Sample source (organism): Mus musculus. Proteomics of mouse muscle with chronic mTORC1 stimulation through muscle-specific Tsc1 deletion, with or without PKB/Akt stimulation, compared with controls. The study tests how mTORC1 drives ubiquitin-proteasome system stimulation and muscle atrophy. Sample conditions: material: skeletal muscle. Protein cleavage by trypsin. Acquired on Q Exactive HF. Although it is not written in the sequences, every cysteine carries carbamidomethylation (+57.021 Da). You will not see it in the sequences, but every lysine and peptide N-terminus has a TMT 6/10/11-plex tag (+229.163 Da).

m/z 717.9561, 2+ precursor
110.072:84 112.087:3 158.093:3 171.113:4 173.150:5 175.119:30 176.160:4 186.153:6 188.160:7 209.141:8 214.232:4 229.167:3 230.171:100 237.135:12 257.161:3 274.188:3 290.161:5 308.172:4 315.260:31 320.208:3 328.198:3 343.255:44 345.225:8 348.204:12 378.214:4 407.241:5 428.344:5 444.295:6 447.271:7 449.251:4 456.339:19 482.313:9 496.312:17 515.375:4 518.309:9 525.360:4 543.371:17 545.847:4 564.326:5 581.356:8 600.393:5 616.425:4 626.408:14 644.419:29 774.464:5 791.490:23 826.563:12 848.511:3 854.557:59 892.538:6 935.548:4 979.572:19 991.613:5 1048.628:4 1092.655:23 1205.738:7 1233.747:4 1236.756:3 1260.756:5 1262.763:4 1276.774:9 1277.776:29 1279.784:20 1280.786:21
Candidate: LLSTPLHVAVR, 99%
PTMs: only the fixed ones
Calculated mass: 1433.8921 Da
Precursor error: +3.8 ppm
Matched intensity: 80%
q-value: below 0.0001
Protein match: Ankyrin repeat domain-containing protein 2 (Ankrd2, Q9WV06)
Position in protein: 215-225
Species: Mus musculus
Neutral mass: 1433.898 Da
Matched peaks:
- 175.119: y1
- 274.188: y2
- 345.225: y3
- 444.295: y4
- 581.356: y5
- 791.490: y7
- 892.538: y8
- 979.572: y9
- 1092.655: y10
- 343.255: b1
- 456.339: b2
- 543.371: b3
- 644.419: b4
- 854.557: b6
- 991.613: b7
- 496.312: b7++
- 545.847: b8++
- 158.093: y1-NH3
- 257.161: y2-NH3
- 328.198: y3-NH3
- 564.326: y5-NH3
- 774.464: y7-NH3
- 525.360: b3-H2O
- 626.408: b4-H2O
- 315.260: a1
- 428.344: a2
- 515.375: a3
- 616.425: a4
- 826.563: a6
- 171.113: internal VA
- 209.141: internal HV-CO
- 237.135: internal HV
- 308.172: internal HVA
- 348.204: internal PLH
- 407.241: internal HVAV
- 447.271: internal PLHV
- 449.251: internal TPLH
- 518.309: internal PLHVA
- 110.072: imm H
- 112.087: imm R-NH3
- 230.171: cleaved tag